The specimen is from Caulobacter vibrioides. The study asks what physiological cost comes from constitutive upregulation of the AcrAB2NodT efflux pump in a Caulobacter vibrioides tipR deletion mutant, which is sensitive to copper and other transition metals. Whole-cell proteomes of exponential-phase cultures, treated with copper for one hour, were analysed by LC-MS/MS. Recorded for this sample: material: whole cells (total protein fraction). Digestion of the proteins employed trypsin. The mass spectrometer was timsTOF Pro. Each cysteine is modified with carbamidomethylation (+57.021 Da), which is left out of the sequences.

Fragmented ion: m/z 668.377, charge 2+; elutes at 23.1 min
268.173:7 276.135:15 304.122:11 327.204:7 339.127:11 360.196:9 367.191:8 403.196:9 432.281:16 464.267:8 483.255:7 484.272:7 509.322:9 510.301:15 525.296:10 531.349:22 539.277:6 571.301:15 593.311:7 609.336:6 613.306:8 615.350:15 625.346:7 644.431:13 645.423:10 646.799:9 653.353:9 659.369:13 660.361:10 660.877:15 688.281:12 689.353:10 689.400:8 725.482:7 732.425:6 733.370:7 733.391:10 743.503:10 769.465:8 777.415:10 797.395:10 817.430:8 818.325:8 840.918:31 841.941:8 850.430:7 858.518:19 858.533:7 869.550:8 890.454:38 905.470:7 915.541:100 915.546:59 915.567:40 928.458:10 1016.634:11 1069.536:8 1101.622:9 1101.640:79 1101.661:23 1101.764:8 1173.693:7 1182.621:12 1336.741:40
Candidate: YASVGDVIVVSVK, secure
Theoretical neutral mass: 1334.7446 Da
Matched intensity: 19%
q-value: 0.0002
Taxon: Caulobacter vibrioides
Precursor neutral mass: 1334.739 Da
Fragment annotation:
432.281  y4
531.349  y5
644.431  y6
743.503  y7
858.533  y8
915.546  y9
1101.661  y11
725.482  y7-H2O
403.196  b4-H2O
659.369  precursor-H2O++